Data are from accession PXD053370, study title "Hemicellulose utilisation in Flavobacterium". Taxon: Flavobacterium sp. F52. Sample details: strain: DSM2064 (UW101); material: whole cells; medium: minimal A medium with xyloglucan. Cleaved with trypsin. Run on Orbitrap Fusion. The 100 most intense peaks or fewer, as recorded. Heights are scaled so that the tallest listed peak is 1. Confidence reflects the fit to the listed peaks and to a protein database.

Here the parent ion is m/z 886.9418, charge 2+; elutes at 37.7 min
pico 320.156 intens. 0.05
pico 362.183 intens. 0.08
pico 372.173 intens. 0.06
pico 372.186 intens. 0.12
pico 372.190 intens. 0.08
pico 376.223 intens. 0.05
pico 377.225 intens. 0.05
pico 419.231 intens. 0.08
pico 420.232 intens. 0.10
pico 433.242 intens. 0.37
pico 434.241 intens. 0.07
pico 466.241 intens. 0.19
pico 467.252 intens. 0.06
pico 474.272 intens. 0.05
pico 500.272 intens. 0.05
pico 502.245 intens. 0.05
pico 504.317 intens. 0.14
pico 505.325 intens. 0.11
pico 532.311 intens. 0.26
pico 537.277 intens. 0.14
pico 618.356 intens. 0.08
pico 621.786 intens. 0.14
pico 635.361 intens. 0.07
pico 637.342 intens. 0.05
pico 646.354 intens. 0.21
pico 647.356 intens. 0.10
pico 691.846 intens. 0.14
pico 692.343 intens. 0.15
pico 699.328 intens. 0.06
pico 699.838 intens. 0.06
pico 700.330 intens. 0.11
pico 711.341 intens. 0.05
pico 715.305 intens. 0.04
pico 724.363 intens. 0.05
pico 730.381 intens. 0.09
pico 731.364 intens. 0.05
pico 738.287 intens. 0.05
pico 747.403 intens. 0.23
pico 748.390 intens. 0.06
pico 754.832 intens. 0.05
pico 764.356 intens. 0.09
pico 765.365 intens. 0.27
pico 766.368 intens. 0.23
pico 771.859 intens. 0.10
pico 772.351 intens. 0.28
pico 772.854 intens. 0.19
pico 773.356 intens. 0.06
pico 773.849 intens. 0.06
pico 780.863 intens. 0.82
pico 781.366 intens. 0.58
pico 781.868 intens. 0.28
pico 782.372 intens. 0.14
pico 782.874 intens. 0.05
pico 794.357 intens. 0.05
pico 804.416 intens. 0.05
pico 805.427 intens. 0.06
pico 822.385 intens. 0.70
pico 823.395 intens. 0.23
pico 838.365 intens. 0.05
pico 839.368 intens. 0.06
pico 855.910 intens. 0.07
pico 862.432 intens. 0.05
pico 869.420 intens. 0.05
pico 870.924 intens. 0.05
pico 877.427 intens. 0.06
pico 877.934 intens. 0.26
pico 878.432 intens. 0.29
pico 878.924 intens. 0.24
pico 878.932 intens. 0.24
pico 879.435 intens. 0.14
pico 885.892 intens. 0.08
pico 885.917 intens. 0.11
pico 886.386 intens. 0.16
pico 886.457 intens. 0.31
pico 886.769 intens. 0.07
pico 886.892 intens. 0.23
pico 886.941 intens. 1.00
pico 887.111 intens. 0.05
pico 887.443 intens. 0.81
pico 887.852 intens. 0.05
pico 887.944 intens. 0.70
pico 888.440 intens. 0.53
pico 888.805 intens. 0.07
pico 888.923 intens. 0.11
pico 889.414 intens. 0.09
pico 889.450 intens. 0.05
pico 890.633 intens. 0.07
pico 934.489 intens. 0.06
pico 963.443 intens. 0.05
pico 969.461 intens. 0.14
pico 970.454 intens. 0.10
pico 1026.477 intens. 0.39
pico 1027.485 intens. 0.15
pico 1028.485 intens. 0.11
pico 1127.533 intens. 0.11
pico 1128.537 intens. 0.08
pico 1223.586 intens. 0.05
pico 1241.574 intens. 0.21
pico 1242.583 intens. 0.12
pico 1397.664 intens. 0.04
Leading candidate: VIYGVNTGFGPMAQYR (99%)
Mods: none; Elemental formula: C81H121N21O22S; Backbone bonds with an ion: 11 of 15; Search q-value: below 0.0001
Explained peaks: int GVNT 372.186 | b3+ 376.223 | b4+ 433.242 | b4+ isotope 434.241 | y3+ 466.241 | a5+ 504.317 | b5+ 532.311 | y4+ 537.277 | a6+ 618.356 | b6+ 646.354 | b6+ isotope 647.356 | y13++ 699.328 | b7-NH3+ 730.381 | b7+ 747.403 | y6+ 765.365 | y6+ isotope 766.368 | y14-H2O++ 771.859 | y14-NH3++ 772.351 | y14-NH3++ isotope 772.854 | y14-NH3++ 2nd isotope 773.356 | y14++ 780.863 | y14++ isotope 781.366 | y14++ 2nd isotope 781.868 | y14++ 3rd isotope 782.372 | b8+ 804.416 | y7+ 822.385 | y7+ isotope 823.395 | precursor-H2O++ 877.934 | precursor-H2O++ isotope 878.432 | precursor-H2O++ 2nd isotope 878.932 | precursor-H2O++ 3rd isotope 879.435 | precursor++ 886.941 | precursor++ isotope 887.443 | precursor++ 2nd isotope 887.944 | precursor++ 3rd isotope 888.440 | y8+ 969.461 | y9+ 1026.477 | y9+ isotope 1027.485 | y9+ 2nd isotope 1028.485 | y10+ 1127.533 | y10+ isotope 1128.537 | y11+ 1241.574 | y11+ isotope 1242.583 | y13+ 1397.664